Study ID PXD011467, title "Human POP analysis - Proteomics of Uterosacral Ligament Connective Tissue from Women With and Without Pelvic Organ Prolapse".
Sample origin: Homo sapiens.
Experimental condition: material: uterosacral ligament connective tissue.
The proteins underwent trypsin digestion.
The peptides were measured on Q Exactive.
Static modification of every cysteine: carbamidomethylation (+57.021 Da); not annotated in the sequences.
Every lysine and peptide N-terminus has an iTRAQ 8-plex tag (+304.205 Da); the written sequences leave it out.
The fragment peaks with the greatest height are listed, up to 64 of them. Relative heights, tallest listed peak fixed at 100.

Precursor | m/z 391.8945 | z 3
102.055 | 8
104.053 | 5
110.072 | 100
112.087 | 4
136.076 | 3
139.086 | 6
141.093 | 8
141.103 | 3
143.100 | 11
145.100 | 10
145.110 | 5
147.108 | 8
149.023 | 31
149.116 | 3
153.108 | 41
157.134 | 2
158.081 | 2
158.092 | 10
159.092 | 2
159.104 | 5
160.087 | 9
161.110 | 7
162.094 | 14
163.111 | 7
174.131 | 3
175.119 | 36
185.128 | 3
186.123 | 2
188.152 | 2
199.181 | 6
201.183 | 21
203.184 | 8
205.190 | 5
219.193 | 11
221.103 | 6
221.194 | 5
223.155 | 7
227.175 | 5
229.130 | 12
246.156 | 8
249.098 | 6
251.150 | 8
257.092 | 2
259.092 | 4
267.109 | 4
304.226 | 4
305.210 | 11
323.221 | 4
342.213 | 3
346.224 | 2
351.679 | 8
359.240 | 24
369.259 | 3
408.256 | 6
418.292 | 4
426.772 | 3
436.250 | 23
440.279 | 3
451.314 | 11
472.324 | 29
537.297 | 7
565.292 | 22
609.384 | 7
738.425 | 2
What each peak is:
175.119: y1
246.156: y2
359.240: y3
472.324: y4
609.384: y5
738.425: y6
436.250: b1
565.292: b2
351.679: b3²⁺
158.092: y1-NH3
229.130: y2-NH3
342.213: y3-NH3
408.256: a1
537.297: a2
157.134: int IA-CO
185.128: int IA
199.181: int LI-CO
223.155: int HL-CO
227.175: int LI
251.150: int HL
267.109: int Q(+0.98)H
104.053: imm. M
110.072: imm. H
112.087: imm. R-NH3
Shortlist: {"MQ(+0.98)HLIAR": 0.99}
Modified residues: deamidation on Q2; Calculated mass: 1172.6643 Da; Share of listed intensity explained: 53%; From protein: Pyruvate kinase PKM (PKM, P14618); Stretches of unproven order: none